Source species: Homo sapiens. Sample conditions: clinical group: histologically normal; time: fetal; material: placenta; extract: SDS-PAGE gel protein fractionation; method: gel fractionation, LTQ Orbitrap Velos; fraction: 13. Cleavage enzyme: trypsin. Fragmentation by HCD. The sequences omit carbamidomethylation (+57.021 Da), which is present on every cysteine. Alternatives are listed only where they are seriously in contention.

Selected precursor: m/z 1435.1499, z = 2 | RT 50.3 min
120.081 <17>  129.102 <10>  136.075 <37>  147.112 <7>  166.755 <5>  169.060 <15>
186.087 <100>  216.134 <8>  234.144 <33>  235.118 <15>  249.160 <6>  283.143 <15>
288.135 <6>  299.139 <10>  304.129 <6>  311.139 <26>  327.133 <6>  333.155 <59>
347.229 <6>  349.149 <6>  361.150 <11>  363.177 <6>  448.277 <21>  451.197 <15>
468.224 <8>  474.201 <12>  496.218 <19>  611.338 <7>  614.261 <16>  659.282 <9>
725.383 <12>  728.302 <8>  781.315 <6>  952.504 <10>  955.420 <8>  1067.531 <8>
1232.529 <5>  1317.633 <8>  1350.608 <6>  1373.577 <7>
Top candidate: GQFYYISDDTPHQSYDNLNYTLSK 99%
Modifications: none | Chemical formula: C129H181N31O44 | Theoretical neutral mass: 2868.2879 Da | Backbone bonds with an ion: 13 of 23 | Protein match: 3 beta-hydroxysteroid dehydrogenase/Delta 5-->4-isomerase type 1 (HSD3B1, P14060) | Organism: Homo sapiens
Marked peaks: 120.081 is imm(F), 129.102 is y1-H2O, 136.075 is imm(Y), 147.112 is y1, 169.060 is b2-NH3, 186.087 is b2, 216.134 is y2-H2O, 234.144 is y2, 235.118 is int(PH), 283.143 is int(FY-CO), 299.139 is int(YY-CO), 311.139 is int(FY), 327.133 is int(YY), 333.155 is b3, 347.229 is y3, 363.177 is int(PHQ), 448.277 is y4, 468.224 is a4, 474.201 is int(FYY), 496.218 is b4, 611.338 is y5, 659.282 is b5, 725.383 is y6, 728.302 is int(PHQSYD), 952.504 is y8, 1067.531 is y9, 1317.633 is y11